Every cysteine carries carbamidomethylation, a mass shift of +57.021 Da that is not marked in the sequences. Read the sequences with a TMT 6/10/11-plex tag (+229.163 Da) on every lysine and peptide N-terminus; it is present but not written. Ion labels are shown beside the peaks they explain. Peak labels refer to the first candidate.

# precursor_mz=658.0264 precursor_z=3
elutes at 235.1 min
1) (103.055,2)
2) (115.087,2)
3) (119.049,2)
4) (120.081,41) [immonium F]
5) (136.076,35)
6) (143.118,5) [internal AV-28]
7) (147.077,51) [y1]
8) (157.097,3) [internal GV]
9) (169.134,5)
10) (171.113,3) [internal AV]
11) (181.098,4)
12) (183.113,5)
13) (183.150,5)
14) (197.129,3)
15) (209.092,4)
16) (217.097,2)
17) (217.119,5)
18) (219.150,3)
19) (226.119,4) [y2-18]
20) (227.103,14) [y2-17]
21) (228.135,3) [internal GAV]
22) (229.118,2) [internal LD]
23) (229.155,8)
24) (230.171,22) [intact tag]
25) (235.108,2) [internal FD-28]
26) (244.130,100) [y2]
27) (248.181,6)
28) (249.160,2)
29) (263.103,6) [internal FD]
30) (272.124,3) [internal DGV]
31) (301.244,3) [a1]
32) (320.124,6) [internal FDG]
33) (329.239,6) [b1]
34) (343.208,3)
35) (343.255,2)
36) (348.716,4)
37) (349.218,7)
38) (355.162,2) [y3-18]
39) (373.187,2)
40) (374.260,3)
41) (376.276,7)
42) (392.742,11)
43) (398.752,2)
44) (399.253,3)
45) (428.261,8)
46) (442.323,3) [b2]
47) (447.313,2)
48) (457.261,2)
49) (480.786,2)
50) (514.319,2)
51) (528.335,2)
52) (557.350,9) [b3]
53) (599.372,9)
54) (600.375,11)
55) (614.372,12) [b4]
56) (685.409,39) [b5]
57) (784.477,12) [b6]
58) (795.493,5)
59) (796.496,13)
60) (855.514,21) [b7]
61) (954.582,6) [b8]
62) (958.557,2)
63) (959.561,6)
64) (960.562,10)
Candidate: VLDGAVAVFDGVAGVEPQ - 0.99
Modifications: only the fixed ones
Formula: C86[13C]4H143N20[15N]O28
Monoisotopic mass: 1971.0516 Da
Mass error: +2.9 ppm
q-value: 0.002
Protein: Tr-type G domain-containing protein (EHUX00137_LOCUS10795, A0A7S3RYX1)
Protein positions: 175-192
Neutral mass: 1971.057 Da
Cleavage: one end was not made by the enzyme

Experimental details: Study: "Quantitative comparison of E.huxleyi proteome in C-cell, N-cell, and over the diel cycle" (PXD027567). Sample species: Emiliania huxleyi. Protein cleavage by trypsin. Acquired on Q Exactive HF with HCD.